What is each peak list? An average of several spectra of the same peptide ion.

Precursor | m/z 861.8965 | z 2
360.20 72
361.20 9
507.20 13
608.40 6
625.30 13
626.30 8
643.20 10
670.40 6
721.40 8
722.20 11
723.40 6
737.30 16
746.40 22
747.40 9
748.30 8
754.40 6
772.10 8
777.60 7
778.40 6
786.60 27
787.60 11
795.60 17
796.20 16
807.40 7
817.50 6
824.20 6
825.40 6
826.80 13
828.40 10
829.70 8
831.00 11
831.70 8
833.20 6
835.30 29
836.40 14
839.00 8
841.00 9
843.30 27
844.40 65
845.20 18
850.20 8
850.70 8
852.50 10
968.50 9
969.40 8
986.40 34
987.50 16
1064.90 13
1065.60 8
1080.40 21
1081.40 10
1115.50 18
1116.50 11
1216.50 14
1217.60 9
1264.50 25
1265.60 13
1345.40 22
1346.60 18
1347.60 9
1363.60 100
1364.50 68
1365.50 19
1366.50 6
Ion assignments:
| m/z | ion |
|---|---|
| 1363.60 | b12 |
| 360.20 | y3 |
| 1364.50 | b12 iso1 |
| 986.40 | b9 |
| 1264.50 | y11 |
| 1080.40 | y9 |
| 1115.50 | b10 |
| 737.30 | y6 |
| 987.50 | b9 iso1 |
| 1216.50 | b11 |
| 625.30 | b6-H2O |
| 507.20 | y4 |
| 1265.60 | y11 iso1 |
| 1116.50 | b10 iso1 |
| 1081.40 | y9 iso1 |
| 643.20 | b6 |
| 361.20 | y3 iso1 |
| 1217.60 | b11 iso1 |
| 968.50 | b9-H2O |
Assignment: DKNTPSPFVETFPED
Estimated probability: 99%
Mods: none
Chemical formula: C77H111N17O28
Calculated mass: 1721.7784 Da
Matched intensity: 46%
From protein: Glutamate--cysteine ligase catalytic subunit (Gclc, P19468)
Protein positions: 210-224
Organism: Rattus norvegicus
Order taken from the database: D1-T4, P5-S6, P7-V9, P13-D15

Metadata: The sample comes from Rattus norvegicus. Fragmentation by CID. Fragment masses are of low resolution, good to about 0.5 m/z.